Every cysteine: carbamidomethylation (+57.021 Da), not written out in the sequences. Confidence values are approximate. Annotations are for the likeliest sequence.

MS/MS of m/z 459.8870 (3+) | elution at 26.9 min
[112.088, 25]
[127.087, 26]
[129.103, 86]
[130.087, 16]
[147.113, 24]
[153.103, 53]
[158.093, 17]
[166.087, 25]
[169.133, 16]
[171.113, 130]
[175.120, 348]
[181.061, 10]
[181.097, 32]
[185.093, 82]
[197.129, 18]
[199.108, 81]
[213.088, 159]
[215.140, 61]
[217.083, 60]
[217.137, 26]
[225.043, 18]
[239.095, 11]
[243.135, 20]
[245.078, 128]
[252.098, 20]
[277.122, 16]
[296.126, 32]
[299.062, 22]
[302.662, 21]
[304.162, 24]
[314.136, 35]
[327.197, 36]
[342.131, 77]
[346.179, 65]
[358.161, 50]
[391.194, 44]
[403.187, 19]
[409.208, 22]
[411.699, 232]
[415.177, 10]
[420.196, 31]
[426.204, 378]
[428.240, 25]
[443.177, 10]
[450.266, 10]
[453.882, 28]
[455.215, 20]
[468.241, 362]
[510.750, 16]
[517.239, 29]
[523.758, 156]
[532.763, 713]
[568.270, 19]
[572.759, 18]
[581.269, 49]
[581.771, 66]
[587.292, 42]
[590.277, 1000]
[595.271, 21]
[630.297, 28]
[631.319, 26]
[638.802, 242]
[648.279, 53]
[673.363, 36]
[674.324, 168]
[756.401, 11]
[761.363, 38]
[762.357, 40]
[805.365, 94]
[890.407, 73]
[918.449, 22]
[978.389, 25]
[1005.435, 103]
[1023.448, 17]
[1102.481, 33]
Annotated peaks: y1 +R = 175.120, y3 +TD = 391.194, y5²⁺ +GR = 302.662, y6²⁺ +S = 346.179, y7²⁺ +M = 411.699, y8²⁺ +I = 468.241, y9²⁺ +E = 532.763, y10²⁺ +D = 590.277, y11²⁺ +P = 638.802, y11³⁺ = 426.204, b2 +TP = 199.108, b3 +D = 314.136, b4 +E = 443.177, y1-NH3 = 158.093, y5-NH3 = 587.292, y6-NH3 = 674.324, y7-NH3 = 805.365, y7-NH3²⁺ = 403.187, y8-NH3 = 918.449, y9-H2O²⁺ = 523.758, y10-H2O²⁺ = 581.269, b2-H2O = 181.097, b3-H2O = 296.126, a2 = 171.113, parent-H2O³⁺ = 453.882, int PD-CO = 185.093, int PD = 213.088, int EI-CO = 215.140, int TD = 217.083, int EI = 243.135, int DE = 245.078, int PDE = 342.131, int DEI = 358.161, int PDEI = 455.215, imm. R-NH3 = 112.088, y10-H2O²⁺ M+1 = 581.771
Peptide: TPDEIMSGRTDR [near certain, 99%]
PTMs: none | Formula: C54H92N18O22S | Calculated mass: 1376.6354 Da | Error: +2.7 ppm | Matched intensity: 82% | Protein match: Transcription factor ETV6 (ETV6, P41212) | Protein positions: 422-433 | Organism: Homo sapiens | Residues the ladder does not order: G8-R9, T10-D11

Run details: The origin of the sample is Homo sapiens. The enzyme used for digestion was trypsin. Precursors were fragmented using HCD.